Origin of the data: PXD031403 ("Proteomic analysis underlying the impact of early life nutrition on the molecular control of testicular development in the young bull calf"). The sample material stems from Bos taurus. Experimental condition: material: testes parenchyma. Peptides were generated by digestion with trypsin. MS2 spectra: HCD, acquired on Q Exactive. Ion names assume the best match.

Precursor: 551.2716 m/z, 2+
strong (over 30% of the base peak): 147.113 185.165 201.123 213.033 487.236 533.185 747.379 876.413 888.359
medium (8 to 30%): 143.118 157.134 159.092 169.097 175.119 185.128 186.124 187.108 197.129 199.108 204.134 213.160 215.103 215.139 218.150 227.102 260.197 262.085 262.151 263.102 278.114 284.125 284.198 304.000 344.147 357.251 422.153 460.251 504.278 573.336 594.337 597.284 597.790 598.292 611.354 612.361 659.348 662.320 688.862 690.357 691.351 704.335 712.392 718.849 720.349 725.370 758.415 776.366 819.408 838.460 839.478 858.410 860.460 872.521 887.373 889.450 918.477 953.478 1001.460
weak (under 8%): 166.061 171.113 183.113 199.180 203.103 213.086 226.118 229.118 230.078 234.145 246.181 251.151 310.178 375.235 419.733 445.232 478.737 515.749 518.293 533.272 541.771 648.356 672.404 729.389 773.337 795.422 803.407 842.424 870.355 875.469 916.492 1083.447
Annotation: 175.119 y1, 262.151 y2, 375.235 y3, 504.278 y4, 690.357 y5, 747.379 y6, 876.413 y7, 487.236 y8^2+, 515.749 y9^2+, 226.118 b3, 858.410 y7-18, 159.092 immonium W
Call: AGPEGWELSR
P(correct): 99%
Formula: C48H72N14O16 | Calculated mass: 1100.5251 Da | Error: +3.2 ppm | Intensity explained: 17% | Backbone bonds with an ion: 9 of 9 | Protein's organism: Bos taurus | Order not shown by the fragments: none